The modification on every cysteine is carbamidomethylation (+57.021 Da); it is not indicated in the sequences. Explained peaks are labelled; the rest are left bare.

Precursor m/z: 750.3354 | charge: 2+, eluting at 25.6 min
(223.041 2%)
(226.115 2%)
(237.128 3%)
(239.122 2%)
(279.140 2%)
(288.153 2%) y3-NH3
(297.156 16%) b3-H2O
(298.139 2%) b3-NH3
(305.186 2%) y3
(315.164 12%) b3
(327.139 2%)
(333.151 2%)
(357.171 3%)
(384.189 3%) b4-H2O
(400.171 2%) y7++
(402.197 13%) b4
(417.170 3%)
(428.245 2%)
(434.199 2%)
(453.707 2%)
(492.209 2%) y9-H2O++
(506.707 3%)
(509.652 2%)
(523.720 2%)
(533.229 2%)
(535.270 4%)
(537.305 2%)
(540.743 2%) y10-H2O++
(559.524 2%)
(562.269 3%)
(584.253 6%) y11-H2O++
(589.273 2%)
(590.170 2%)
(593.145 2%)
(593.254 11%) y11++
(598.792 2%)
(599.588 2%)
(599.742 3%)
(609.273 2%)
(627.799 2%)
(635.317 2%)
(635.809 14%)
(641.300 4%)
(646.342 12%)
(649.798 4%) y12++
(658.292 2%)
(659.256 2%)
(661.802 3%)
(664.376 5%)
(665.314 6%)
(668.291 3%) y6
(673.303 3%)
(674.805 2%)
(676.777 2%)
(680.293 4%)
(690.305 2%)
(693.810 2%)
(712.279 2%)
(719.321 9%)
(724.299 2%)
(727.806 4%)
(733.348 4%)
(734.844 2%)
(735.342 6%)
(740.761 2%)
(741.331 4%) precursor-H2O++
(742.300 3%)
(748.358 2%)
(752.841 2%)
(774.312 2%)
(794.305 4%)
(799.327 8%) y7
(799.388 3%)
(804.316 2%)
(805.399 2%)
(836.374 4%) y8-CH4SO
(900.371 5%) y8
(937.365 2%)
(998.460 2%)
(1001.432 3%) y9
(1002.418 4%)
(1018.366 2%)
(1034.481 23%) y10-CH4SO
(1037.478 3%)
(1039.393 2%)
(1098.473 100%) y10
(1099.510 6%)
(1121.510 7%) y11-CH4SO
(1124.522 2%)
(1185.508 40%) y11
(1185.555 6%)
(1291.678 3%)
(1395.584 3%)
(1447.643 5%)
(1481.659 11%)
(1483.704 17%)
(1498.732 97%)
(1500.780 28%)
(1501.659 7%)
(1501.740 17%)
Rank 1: NSLSPTTMM(ox)SEGTK
Reliability: 90%
Runners-up: NSLSPTTM(ox)MSEGTK [5%]
Precursor error: -5.4 ppm; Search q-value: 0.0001; Protein: Biliverdin reductase B (blvrb, A0A8C9XM92); Precursor neutral mass: 1498.656 Da

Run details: The protease used was trypsin. The mass spectrometer was timsTOF Pro.